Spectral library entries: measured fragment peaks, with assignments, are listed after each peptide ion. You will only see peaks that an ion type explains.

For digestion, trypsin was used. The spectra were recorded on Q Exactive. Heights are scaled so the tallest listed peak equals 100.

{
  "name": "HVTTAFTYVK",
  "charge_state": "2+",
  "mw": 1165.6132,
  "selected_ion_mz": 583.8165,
  "data": [[110.072,99,"immonium H"],[120.081,11,"immonium F"],[129.103,22,"y1-H2O"],[130.087,23,"y1-NH3"],[136.076,52,"immonium Y"],[147.113,28,"y1"],[209.140,100,"a2"],[237.135,58,"b2"],[246.182,15,"y2"],[265.120,8,"int TY"],[338.183,7,"b3"],[370.689,6,"b7-H2O 2+"],[373.210,12,"int VTTA"],[409.244,12,"y3"],[439.230,6,"b4"],[657.339,16,"b6"],[740.373,17,"b7-H2O"],[758.384,12,"b7"],[829.443,5,"y7"],[903.438,6,"b8-H2O"],[921.447,6,"b8"],[930.492,35,"y8"],[1029.566,11,"y9"]]
}
Assignment confidence: confident

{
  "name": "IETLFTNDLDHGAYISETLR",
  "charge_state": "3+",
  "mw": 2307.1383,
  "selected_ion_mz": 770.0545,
  "data": [[102.055,7,"immonium E"],[110.072,15,"immonium H"],[120.081,25,"immonium F"],[136.076,8,"immonium Y"],[175.119,17,"y1"],[215.139,100,"a2"],[221.129,5,"int FT-CO"],[233.165,6,"int LF-CO"],[243.134,78,"b2"],[249.124,6,"int FT"],[261.162,6,"int LF"],[326.171,36,"b3-H2O"],[331.125,9,"int TND"],[344.182,40,"b3"],[362.209,7,"int TLF"],[389.252,13,"y3"],[439.255,6,"b4-H2O"],[478.194,9,"int FTND"],[573.799,19,"y10 2+"],[605.326,28,"y5"],[687.858,11,"y12 2+"],[718.412,15,"y6"],[745.367,8,"y13 2+"],[745.870,9,"y13 2+ M+1"],[793.879,6,"y14-NH3 2+"],[802.391,19,"y14 2+"],[843.911,6,"b15-NH3 2+"],[844.400,11,"y15-NH3 2+"],[852.914,53,"y15 2+"],[881.475,21,"y7"],[926.450,67,"y16 2+"],[952.512,16,"y8"],[982.992,17,"y17 2+"],[983.493,24,"y17 2+ M+1"],[1009.533,58,"y9"],[1024.504,7,"y18-H2O 2+"],[1025.011,15,"y18-NH3 2+"],[1033.515,33,"y18 2+"],[1089.032,6,"y19-H2O 2+"],[1089.529,8,"y19-NH3 2+"],[1098.037,6,"y19 2+"],[1098.533,9,"y19 2+ M+1"],[1146.591,34,"y10"],[1261.621,25,"y11"],[1374.697,8,"y12"],[1603.766,5,"y14"]]
}
Assignment confidence: confident

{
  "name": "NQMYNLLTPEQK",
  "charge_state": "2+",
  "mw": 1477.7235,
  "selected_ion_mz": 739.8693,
  "data": [[101.072,27,"immonium Q"],[129.103,25,"y1-H2O"],[136.076,25,"immonium Y"],[147.113,13,"y1"],[225.099,12,"b2-H2O"],[226.082,31,"b2-NH3"],[243.109,73,"b2"],[258.142,15,"y2-NH3"],[275.172,18,"y2"],[341.221,13,"int NLL"],[355.162,12,"int PEQ"],[374.149,24,"b3"],[391.200,12,"int YNL"],[501.268,100,"y4"],[602.316,34,"y5"],[715.402,16,"y6"],[942.526,14,"y8"],[1105.590,14,"y9"],[1236.625,11,"y10"]]
}
Assignment confidence: confident

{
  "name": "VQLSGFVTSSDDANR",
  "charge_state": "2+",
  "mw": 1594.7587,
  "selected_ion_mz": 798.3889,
  "data": [[101.071,3,"immonium Q"],[120.081,7,"immonium F"],[175.119,9,"y1"],[183.113,2,"int LS-H2O"],[200.140,6,"a2"],[201.124,7,"int LS"],[211.108,22,"b2-NH3"],[214.155,5,"int QL-CO"],[228.135,100,"b2"],[240.135,3,"int LSG-H2O"],[242.150,5,"int QL"],[258.145,3,"int LSG"],[289.162,2,"y2"],[292.130,6,"int SGF"],[311.172,3,"int QLS-H2O"],[329.182,4,"int QLS"],[341.219,13,"b3"],[360.199,23,"y3"],[391.198,7,"int SGFV"],[405.215,4,"int LSGF"],[410.240,2,"b4-H2O"],[428.251,3,"b4"],[475.227,18,"y4"],[590.255,4,"y5"],[614.334,2,"b6-H2O"],[615.320,2,"b6-NH3"],[632.342,4,"b6"],[677.286,10,"y6"],[739.847,5,"y14-H2O 2+"],[764.318,24,"y7"],[847.355,2,"y8-H2O"],[848.339,2,"y8-NH3"],[865.366,62,"y8"],[964.434,42,"y9"],[1111.503,16,"y10"],[1168.525,34,"y11"],[1237.549,5,"y12-H2O"],[1255.558,57,"y12"],[1350.625,3,"y13-H2O"],[1368.641,46,"y13"],[1479.677,2,"y14-NH3"]]
}
Assignment confidence: confident